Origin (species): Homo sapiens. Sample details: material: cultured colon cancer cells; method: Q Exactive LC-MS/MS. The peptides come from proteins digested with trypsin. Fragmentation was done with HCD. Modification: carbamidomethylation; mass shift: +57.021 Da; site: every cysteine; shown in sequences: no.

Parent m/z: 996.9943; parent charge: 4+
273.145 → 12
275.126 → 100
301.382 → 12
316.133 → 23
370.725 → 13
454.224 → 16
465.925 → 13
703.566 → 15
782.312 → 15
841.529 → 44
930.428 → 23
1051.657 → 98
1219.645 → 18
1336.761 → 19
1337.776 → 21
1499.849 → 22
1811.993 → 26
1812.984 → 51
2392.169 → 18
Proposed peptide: HHPSNKEEEGLANGSAAEPAM[Oxidation]PNTYGVEPLPQEVLKK (uncertain, 60%)
Neutral mass: 3983.948 Da
Interpreted peaks: y7 = 841.529; y9 = 1051.657; y13 = 1499.849; y16 = 1811.993; b2 = 275.126; internal-PAM[Oxidation] = 316.133; y16 iso1 = 1812.984